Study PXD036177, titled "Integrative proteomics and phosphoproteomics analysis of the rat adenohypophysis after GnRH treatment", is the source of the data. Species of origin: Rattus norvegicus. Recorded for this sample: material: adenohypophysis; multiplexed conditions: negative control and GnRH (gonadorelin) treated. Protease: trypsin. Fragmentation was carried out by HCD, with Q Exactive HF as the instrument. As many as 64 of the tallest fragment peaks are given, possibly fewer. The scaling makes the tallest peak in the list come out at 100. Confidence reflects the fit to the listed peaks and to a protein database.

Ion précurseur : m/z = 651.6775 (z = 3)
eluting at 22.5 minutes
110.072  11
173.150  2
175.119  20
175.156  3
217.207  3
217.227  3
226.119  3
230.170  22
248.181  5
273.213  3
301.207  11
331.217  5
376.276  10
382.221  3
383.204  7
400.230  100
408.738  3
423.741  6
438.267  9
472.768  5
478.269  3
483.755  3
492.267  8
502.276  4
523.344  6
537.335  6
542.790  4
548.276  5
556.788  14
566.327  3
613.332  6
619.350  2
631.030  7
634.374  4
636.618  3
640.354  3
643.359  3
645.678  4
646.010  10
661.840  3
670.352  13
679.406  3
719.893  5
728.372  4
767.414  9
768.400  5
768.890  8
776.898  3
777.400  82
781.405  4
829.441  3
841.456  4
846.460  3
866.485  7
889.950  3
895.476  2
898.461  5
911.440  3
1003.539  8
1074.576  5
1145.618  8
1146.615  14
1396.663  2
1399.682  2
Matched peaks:
* 175.119 = y1
* 400.230 = y3
* 728.372 = y6
* 841.456 = y7
* 846.460 = b5
* 423.741 = b5++
* 492.267 = b6++
* 556.788 = b7++
* 613.332 = b8++
* 670.352 = b9++
* 719.893 = b10++
* 777.400 = b11++
* 889.950 = b13++
* 382.221 = y3-H2O
* 383.204 = y3-NH3
* 829.441 = b5-NH3
* 483.755 = b6-NH3++
* 548.276 = b7-NH3++
* 661.840 = b9-NH3++
* 768.400 = b11-H2O++
* 768.890 = b11-NH3++
* 645.678 = p-H2O+++
* 646.010 = p-NH3+++
* 226.119 = int PQ
* 110.072 = imm(H)
* 230.170 = cleaved tag
Proposed peptide: (+229.16)-SRFPEHELNVDPQR
Reliability: very high, 99%
Elemental formula: C82[13C]4H134N25[15N]O26
Explained intensity: 66%
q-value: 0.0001
Organism: Rattus norvegicus